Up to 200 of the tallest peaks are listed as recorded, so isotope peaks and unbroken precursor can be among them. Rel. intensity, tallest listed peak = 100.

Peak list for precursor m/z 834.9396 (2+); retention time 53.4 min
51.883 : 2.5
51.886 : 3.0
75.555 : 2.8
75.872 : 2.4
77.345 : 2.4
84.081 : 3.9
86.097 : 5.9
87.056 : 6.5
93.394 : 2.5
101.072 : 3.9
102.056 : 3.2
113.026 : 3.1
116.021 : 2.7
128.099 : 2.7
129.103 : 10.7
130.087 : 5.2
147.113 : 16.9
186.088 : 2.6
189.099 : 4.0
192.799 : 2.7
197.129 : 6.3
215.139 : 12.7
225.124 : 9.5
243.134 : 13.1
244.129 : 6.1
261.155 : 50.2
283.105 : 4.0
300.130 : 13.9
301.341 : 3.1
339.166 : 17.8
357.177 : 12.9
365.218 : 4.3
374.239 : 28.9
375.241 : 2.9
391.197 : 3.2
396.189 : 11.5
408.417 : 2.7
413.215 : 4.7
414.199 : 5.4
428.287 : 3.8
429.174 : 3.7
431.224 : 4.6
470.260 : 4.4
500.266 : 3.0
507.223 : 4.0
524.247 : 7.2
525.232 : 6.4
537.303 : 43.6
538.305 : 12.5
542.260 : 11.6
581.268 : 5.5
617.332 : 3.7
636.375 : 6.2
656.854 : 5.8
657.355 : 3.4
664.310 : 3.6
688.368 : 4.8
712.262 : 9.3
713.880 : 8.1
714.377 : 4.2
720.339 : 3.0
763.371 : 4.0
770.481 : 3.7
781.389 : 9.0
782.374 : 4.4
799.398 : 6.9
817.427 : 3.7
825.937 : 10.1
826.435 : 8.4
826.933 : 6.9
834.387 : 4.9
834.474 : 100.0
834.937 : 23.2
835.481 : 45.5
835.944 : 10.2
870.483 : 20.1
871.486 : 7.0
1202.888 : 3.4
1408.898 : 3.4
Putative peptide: ELNGQGTVPHVYINK - near certain, 99%
Calculated monoisotopic mass: 1667.8631 Da
Cleavages seen: 10 of 14
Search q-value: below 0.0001
Observed mass: 1667.865 Da
Fragment matches: 84.08: immonium K-NH3; 86.10: immonium L/I; 87.06: immonium N; 101.07: immonium Q; 102.06: a1; 129.10: y1-H2O; 130.09: y1-NH3; 147.11: y1; 186.09: int. GQ; 197.13: int. VP; 215.14: a2; 225.12: b2-H2O; 243.13: b2; 244.13: y2-NH3; 261.16: y2; 300.13: int. NGQ; 339.17: b3-H2O; 357.18: b3; 374.24: y3; 375.24: y3 13C; 391.20: int. YIN; 396.19: b4-H2O; 413.22: int. LNGQ; 414.20: b4; 524.25: b5-H2O; 525.23: b5-NH3; 537.30: y4; 538.31: y4 13C; 542.26: b5; 581.27: b6-H2O; 636.38: y5; 656.85: y12++; 657.36: y12++ 13C; 713.88: y13++; 714.38: y13++ 13C; 781.39: b8-H2O; 782.37: b8-NH3; 799.40: b8; 825.94: precursor-H2O++; 826.44: precursor-H2O++ 13C; 826.93: precursor-H2O++ 13C2; 834.94: precursor++; 870.48: y7; 871.49: y7 13C

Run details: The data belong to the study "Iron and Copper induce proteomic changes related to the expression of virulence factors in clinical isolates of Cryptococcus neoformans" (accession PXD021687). Organism(s): Cryptococcus neoformans VNI. The digest was prepared with trypsin. These spectra were measured on Q Exactive HF.